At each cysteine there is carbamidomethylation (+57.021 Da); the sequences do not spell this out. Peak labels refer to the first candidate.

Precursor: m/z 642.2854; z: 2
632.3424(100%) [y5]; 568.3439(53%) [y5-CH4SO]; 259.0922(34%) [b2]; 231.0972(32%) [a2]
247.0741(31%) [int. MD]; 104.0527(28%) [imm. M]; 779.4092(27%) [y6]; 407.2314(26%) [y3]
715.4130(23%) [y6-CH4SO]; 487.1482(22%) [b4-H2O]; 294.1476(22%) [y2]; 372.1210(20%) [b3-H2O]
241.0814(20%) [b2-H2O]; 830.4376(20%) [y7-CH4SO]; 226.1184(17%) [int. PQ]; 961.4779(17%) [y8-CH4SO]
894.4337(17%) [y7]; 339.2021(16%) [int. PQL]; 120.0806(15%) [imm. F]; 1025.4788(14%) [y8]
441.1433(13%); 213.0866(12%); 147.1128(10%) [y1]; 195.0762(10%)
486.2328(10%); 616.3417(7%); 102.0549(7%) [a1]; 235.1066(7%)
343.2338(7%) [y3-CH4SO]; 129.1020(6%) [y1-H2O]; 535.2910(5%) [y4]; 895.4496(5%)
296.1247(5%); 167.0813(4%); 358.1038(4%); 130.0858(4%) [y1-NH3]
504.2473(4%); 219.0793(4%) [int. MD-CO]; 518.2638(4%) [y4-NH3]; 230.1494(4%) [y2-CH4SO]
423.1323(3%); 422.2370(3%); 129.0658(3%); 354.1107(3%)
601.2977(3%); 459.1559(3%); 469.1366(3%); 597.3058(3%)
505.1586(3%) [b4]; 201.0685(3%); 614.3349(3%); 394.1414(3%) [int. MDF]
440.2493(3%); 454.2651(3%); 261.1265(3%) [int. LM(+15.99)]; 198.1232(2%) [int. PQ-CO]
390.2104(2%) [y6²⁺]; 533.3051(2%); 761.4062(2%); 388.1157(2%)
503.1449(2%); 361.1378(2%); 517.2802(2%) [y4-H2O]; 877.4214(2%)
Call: EEMDFPQLM(+15.99)K [0.99]
Elemental formula: C55H86N12O19S2 | Theoretical neutral mass: 1282.5574 Da | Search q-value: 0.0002 | Precursor neutral mass: 1282.556 Da | Residues the ladder does not order: none

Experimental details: The digest was prepared with trypsin. Run on Orbitrap Fusion Lumos.